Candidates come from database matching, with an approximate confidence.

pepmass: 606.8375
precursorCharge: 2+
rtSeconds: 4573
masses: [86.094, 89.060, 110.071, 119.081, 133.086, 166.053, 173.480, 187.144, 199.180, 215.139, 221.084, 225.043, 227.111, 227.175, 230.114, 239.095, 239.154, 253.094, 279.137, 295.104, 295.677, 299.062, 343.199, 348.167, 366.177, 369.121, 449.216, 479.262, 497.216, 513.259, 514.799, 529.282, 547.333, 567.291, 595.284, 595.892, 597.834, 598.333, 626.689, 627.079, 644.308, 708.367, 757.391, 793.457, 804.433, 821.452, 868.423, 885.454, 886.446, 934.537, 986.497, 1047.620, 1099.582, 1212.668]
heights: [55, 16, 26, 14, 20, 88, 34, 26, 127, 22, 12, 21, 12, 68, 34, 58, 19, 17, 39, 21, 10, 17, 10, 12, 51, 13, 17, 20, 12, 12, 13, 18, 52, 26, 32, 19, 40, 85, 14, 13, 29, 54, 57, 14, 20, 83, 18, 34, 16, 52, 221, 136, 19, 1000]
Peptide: ILTQIDHILM[Oxidation] (prob. 0.99)
Chemical formula: C54H93N13O16S | Error: +1.7 ppm | Bonds covered: 9 of 9 | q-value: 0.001 | Source protein: Protein AATF (AATF, Q9NY61) | Order not fixed by the main ion series: none
Assignments:
110.07: immonium H
166.05: y1
199.18: a2
215.14: y2-CH4SO
227.18: b2
230.11: TQ internal
253.09: DH internal
279.14: y2
343.20: LTQ internal
366.18: IDH internal
479.26: IDHI internal
529.28: y4
597.83: precursor-H2O^2+
644.31: y5
757.39: y6
793.46: a7
804.43: b7-NH3
821.45: b7
868.42: y7-NH3
885.45: y7
934.54: b8
986.50: y8
1047.62: b9
1099.58: y9
1212.67: precursor

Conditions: The biological source of the sample is Homo sapiens. Experimental condition: run type: fraction series; strain: SK-N-MC expressing HLA-A*02:01; material: cells; health: Ewing sarcoma; treatment: untreated; extract: HLA class I peptides (bb7.2 immunoprecipitation); fraction: 3. The peptides were not produced by a protease digestion step. The instrument used was Orbitrap Fusion.